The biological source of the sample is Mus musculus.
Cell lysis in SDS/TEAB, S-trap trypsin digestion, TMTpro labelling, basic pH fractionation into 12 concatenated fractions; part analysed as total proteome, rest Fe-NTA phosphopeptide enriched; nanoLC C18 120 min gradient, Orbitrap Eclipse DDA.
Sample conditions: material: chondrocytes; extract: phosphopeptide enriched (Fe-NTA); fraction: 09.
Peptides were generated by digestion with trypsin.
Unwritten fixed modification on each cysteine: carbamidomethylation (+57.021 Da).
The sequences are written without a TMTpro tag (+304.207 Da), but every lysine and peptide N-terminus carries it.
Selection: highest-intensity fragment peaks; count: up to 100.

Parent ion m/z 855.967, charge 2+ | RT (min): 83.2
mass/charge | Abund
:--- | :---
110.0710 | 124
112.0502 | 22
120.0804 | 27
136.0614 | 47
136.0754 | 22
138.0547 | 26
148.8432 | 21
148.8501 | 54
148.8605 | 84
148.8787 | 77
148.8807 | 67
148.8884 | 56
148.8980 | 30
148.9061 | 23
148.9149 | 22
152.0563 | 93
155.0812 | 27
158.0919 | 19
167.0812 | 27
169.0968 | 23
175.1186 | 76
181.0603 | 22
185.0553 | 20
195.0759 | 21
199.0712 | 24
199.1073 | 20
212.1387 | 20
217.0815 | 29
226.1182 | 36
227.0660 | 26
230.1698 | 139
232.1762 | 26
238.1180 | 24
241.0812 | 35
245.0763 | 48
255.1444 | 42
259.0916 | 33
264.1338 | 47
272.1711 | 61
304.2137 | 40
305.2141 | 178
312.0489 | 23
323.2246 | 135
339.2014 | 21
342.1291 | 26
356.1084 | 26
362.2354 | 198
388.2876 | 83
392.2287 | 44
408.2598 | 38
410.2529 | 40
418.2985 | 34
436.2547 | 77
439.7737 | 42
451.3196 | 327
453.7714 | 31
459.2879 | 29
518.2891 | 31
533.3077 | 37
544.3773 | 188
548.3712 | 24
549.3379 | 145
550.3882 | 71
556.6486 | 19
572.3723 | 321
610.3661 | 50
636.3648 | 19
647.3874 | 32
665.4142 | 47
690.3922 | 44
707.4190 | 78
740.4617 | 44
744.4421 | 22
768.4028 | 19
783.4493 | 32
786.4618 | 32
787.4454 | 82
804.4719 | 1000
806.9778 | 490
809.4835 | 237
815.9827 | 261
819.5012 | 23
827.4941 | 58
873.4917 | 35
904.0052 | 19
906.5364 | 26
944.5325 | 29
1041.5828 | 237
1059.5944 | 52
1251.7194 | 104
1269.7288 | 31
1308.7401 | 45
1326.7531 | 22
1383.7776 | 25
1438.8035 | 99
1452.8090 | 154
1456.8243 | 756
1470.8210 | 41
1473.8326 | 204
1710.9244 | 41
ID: GPLPAS(ph)PPPQLPR (99%)
Mods: phosphorylation on S6 | Backbone bonds with an ion: 9 of 12 | Source protein: Homeobox protein cut-like 1 (Cux1, P53564) | Location: 422-434 | Organism: Mus musculus | Observed mass: 1709.919 Da | Termini: one end was not made by the enzyme | Order not shown by the fragments: P4-A5, P9-L11
Annotated peaks: y(1) (175.1186) | y(2) (272.1711) | y(5) (610.3661) | y(6) (707.4190) | y(7) (804.4719) | b(1) (362.2354) | b(2) (459.2879) | b(3) (572.3723) | b(5) (740.4617) | y(1)-NH3 (158.0919) | y(2)-NH3 (255.1444) | y(6)-NH3 (690.3922) | y(7)-NH3 (787.4454) | y(8)-H3PO4 (873.4917) | y(9)-H3PO4 (944.5325) | y(10)-H3PO4 (1041.5828) | y(12)-H3PO4 (1251.7194) | b(6)-H3PO4 (809.4835) | b(7)-H3PO4 (906.5364) | a(3) (544.3773) | precursor-H3PO4++ (806.9778) | precursor (1710.9244) | int. PA (169.0968) | int. PQ (226.1182) | int. PQL (339.2014) | int. PPQL (436.2547) | int. PPPQL (533.3077) | whole tag (305.2141)